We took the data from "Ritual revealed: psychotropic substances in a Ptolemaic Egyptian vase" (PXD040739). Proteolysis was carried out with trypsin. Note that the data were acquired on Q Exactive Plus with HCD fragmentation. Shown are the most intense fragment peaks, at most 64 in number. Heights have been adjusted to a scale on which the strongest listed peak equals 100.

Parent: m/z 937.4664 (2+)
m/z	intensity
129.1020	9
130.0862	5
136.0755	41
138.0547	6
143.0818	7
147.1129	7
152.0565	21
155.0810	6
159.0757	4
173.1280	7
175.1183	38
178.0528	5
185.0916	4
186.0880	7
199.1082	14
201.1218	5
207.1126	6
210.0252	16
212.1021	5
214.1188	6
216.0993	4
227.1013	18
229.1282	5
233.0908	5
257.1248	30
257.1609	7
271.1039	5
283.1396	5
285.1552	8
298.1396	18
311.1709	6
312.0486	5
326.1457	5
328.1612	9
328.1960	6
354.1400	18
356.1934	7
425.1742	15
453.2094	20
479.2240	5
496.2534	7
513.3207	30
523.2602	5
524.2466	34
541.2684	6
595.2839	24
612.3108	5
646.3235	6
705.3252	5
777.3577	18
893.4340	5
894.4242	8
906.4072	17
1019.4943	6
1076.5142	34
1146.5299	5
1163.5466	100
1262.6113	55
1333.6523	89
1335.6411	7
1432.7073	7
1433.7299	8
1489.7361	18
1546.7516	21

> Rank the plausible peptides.
AANAGGVAVSGLEMAQNSAR
Confidence: firm, 99%

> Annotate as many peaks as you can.
175.1183 y1, 646.3235 y6, 777.3577 y7, 906.4072 y8, 1019.4943 y9, 1076.5142 y10, 1163.5466 y11, 1262.6113 y12, 1333.6523 y13, 1432.7073 y14, 1489.7361 y15, 1546.7516 y16, 143.0818 b2, 257.1248 b3, 328.1612 b4, 541.2684 b7, 612.3108 b8, 1146.5299 y11-17, 893.4340 y19-17^2, 425.1742 b6-17, 523.2602 b7-18, 524.2466 b7-17, 595.2839 b8-17, 229.1282 a3, 159.0757 SA internal, 186.0880 AN internal, 214.1188 GGV internal, 285.1552 AGGV internal

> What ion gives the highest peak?
The identity of the m/z 1163.5466 peak is y11: the last 11 residues (SGLEMAQNSAR), charge 1+.

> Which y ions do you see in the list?
y1, y6, y7, y8, y9, y10, y11, y12, y13, y14, y15 and y16.

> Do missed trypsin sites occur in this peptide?
There are none.